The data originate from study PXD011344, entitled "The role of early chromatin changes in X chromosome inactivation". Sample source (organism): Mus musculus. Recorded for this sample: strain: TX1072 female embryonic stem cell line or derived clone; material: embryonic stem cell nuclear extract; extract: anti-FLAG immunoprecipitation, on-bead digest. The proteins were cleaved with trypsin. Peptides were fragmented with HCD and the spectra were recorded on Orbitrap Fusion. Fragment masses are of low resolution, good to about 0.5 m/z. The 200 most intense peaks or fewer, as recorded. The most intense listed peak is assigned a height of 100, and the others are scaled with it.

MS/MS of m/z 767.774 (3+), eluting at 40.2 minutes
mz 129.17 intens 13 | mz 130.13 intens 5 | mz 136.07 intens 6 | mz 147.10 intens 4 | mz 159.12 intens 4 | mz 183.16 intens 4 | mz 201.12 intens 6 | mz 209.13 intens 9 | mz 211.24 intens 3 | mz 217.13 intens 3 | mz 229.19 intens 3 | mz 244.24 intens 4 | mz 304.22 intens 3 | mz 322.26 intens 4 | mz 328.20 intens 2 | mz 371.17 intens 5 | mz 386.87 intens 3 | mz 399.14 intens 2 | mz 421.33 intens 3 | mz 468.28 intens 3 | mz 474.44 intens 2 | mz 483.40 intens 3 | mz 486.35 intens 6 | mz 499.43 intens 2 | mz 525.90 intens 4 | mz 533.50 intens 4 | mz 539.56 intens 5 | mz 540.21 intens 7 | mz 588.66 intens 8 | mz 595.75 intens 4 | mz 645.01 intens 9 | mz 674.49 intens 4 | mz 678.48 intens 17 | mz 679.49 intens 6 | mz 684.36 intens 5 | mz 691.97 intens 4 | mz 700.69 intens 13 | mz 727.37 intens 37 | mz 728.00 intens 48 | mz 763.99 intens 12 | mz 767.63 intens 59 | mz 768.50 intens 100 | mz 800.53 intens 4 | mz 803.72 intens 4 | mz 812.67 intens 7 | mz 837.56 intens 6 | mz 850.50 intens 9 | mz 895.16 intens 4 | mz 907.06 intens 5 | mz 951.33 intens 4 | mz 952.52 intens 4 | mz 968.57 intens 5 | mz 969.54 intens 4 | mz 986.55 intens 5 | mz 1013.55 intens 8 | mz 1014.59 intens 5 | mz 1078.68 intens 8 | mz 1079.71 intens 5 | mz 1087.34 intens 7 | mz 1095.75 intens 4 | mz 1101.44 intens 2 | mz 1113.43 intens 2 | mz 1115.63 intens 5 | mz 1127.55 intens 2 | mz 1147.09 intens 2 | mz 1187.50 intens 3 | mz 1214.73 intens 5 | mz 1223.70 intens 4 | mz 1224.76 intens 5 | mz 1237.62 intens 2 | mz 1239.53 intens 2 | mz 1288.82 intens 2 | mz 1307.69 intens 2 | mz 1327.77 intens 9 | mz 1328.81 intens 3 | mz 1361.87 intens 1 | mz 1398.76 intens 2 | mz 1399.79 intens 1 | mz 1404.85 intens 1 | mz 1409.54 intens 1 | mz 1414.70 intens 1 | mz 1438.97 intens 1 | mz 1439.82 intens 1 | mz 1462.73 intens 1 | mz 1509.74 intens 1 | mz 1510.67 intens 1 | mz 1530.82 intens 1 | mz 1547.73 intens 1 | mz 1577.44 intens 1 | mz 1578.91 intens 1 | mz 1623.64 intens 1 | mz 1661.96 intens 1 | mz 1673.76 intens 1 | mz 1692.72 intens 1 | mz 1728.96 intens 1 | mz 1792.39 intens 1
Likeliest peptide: KQLVRPDQLPIYTAPPLHSK
Est. probability: 99%
Modified residues: none
Formula: C106H173N29O28
Explained intensity: 23%
Bonds covered: 9 of 19
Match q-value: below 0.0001
Source protein: MICOS complex subunit Mic27 (Apool, Q78IK4)
Organism: Mus musculus
Order not shown by the fragments: Q2-D7, Q8-L9, T13-A14, P15-L17, H18-S19
Fragment annotation: 129.17 y1-H2O or b2^2 | 136.07 immonium Y | 147.10 y1 | 217.13 y2-NH3 | 229.19 a2 | 371.17 y3 | 588.66 b10^2 | 645.01 b11^2 or y17^3 | 678.48 y6 | 679.49 y6+i | 803.72 b14-H2O^2 | 812.67 b14^2 | 837.56 b7 | 850.50 y8 | 1013.55 y9 | 1014.59 y9+i | 1078.68 b9 | 1079.71 b9+i | 1087.34 y19^2 | 1223.70 y11 | 1288.82 b11